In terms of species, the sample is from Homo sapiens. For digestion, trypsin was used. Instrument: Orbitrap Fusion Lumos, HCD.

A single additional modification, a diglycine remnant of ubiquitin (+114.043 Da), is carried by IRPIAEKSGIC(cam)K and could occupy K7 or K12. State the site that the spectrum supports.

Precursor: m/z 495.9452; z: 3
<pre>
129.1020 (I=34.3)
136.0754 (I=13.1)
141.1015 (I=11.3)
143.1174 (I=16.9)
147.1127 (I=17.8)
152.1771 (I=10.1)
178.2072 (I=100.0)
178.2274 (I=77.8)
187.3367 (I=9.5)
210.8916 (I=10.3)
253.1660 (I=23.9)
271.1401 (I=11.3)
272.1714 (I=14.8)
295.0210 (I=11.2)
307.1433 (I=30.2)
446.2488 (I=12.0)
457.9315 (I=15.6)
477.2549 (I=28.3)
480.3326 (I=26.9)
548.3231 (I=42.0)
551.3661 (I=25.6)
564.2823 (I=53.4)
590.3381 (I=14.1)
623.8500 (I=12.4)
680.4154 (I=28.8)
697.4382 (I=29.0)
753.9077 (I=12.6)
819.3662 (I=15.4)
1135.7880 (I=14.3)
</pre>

It is on K7, making the peptide IRPIAEK(gg)SGIC(cam)K. On the basis of y2 at 307.1433, y4 at 477.2549 and y5 at 564.2823, the site that fits is K7, not K12.

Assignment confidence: 0.99
Fragment matches: 129.1020 = y1-H2O, 147.1127 = y1, 253.1660 = b2-NH3, 307.1433 = y2, 477.2549 = y4, 480.3326 = b4, 551.3661 = b5, 564.2823 = y5, 590.3381 = b10^2, 680.4154 = b6